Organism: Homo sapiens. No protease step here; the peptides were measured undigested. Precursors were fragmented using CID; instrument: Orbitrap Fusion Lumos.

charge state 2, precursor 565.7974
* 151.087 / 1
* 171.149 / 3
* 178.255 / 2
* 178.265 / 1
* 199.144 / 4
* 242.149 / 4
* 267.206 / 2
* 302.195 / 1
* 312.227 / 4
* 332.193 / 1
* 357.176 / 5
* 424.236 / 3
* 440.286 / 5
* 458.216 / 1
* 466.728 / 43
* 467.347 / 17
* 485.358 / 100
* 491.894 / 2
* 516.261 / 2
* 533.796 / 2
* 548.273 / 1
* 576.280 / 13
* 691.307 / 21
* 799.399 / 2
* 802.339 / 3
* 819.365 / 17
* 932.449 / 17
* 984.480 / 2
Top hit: VVIQDPM(ox)GQK (very high)
Calculated monoisotopic mass: 1129.5801 Da; Explained intensity: 53%; Bonds covered: 7 of 9; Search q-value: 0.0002; From protein: Filamin-A (FLNA, P21333); Position in protein: 418-427; Measured neutral mass: 1129.580 Da; Order not shown by the fragments: P6-M7, G8-Q9
Peak identities:
171.149,a2
199.144,b2
242.149,IQ internal
312.227,b3
332.193,y3
357.176,IQD internal
440.286,b4
458.216,y8-NH3^2
466.728,y8^2
516.261,y9^2
533.796,prec-CH4SO^2
576.280,y5
691.307,y6
799.399,b7
802.339,y7-NH3
819.365,y7
932.449,y8
984.480,b9